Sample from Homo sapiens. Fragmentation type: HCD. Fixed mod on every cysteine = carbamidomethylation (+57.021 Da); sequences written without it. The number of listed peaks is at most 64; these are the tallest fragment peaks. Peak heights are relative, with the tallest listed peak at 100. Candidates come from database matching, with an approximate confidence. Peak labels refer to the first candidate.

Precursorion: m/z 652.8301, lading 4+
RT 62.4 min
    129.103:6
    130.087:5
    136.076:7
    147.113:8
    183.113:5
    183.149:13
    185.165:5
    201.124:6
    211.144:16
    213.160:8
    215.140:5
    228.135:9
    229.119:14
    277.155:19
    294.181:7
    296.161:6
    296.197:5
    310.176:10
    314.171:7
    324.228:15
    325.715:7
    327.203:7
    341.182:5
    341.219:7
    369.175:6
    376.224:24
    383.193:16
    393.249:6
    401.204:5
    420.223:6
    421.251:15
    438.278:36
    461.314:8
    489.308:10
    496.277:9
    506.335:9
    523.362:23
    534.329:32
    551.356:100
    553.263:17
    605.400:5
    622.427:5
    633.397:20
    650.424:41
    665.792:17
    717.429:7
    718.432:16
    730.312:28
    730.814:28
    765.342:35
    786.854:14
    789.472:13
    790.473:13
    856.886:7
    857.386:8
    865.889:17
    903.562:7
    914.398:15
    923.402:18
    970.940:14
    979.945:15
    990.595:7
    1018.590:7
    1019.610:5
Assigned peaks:
mz,ion
147.113,y1
310.176,y2
553.263,y4
765.342,y6
665.792,y10^2
730.312,y11^2
786.854,y12^2
865.889,y14^2
923.402,y15^2
979.945,y16^2
211.144,b2
324.228,b3
551.356,b5
650.424,b6
129.103,y1-18
130.087,y1-17
420.223,y3-18
856.886,y14-18^2
914.398,y15-18^2
970.940,y16-18^2
534.329,b5-17
633.397,b6-17
1018.590,b10-18
183.149,a2
523.362,a5
622.427,a6
185.165,int. LV-28
201.124,int. LD-28
213.160,int. LV
215.140,int. TI
228.135,int. LN
229.119,int. LD
327.203,int. NLV
341.219,int. LLN
401.204,int. GTIE
136.076,immonium Y
730.814,y11^2 13C
857.386,y14-18^2 13C
Hits: {"PLLNLVLDGTIEYMRDPDDQYK": "very high"}
Modifications: none; Monoisotopic mass: 2607.2891 Da; Mass error: +0.9 ppm; Explained intensity: 69%; Cleavages seen: 13 of 21; Protein match: U6 snRNA-associated Sm-like protein LSm7 (LSM7, Q9UK45); Protein positions: 42-63; Species: Homo sapiens; Precursor neutral mass: 2607.291 Da; Order taken from the database: P1-L2, N4-L5, G9-T10, Y13-D16, P17-D18, D19-Q20